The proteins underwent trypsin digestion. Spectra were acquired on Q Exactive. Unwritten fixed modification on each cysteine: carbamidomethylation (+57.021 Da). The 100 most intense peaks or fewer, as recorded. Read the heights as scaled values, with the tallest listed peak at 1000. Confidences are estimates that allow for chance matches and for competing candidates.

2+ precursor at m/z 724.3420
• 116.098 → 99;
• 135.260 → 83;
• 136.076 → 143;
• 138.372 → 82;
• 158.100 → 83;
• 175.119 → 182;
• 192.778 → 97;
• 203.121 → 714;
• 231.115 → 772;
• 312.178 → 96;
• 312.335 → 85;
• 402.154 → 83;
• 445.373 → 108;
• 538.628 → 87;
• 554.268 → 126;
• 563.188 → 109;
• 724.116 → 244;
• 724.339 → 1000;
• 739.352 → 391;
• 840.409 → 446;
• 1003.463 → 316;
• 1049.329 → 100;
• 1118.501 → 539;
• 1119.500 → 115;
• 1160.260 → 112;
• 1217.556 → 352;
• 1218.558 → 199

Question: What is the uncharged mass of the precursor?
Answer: 1446.669 Da. Working: subtract the proton mass 1.00728 from the m/z, then multiply by 2.

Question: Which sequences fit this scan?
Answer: MVVDYTGQNQHR
Confidence: 99%
Close rivals: -

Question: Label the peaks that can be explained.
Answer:
mz,ion
136.08,immonium Y
175.12,y1
203.12,a2
231.12,b2
312.18,y2
554.27,y4
724.34,parent²⁺
739.35,y6
840.41,y7
1003.46,y8
1118.50,y9
1119.50,y9 M+1
1217.56,y10
1218.56,y10 M+1

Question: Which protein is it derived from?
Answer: Uncharacterized protein (ECC02_009344, A0A7J6XTH3, Trypanosoma cruzi), residues 323 to 334 (not unique: other genes encoding it, 2).

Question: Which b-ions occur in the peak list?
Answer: b2.

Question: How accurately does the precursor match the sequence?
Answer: By calculation the m/z is 724.3410, which means an error of +1.4 ppm.

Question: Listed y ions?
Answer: y1, y2, y4, y6, y7, y8, y9 and y10.